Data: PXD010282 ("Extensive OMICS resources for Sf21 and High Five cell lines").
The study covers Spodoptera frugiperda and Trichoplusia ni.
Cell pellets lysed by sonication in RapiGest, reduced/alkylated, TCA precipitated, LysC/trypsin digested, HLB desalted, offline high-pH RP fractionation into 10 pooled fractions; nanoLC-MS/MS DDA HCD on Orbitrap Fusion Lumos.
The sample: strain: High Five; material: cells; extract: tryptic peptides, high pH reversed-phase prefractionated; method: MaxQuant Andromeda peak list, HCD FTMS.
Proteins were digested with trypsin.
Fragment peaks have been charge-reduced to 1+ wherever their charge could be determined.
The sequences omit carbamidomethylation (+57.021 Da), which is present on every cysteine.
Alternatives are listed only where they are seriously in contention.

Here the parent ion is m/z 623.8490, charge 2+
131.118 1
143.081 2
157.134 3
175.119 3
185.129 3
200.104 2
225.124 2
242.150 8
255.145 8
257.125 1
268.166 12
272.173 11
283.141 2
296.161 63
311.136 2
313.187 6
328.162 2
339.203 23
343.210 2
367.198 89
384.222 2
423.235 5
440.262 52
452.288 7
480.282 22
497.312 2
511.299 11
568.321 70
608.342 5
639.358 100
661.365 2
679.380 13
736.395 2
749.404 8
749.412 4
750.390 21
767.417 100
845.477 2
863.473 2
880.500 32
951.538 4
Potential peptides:
1) [-17.0265]-QLAALQAGAPAPR | 99%
PTMs: cyclisation to pyroglutamate on the N-terminus; Formula: C55H91N17O16; Order taken from the database: Q1-L2
Peak annotations:
639.358	y7+
767.417	y8+
367.198	b4+
568.321	y6+
296.161	b3+
440.262	y4+
880.500	y9+
339.203	a4+
480.282	b5+
750.390	y8-NH3+
679.380	b7+
268.166	a3+
272.173	y2+
511.299	y5+
255.145	y2-NH3+
242.150	int. LQ
452.288	a5+
313.187	int. ALQ
423.235	y4-NH3+
608.342	b6+
951.538	y10+
157.134	int. LA-CO
175.119	y1+
185.129	int. LA
384.222	int. AALQ
200.104	int. QA
736.395	b8+
863.473	y9-NH3+
143.081	int. AA
328.162	int. QAGA
225.124	b2+
661.365	b7-H2O+
343.210	y3+
257.125	int. QAG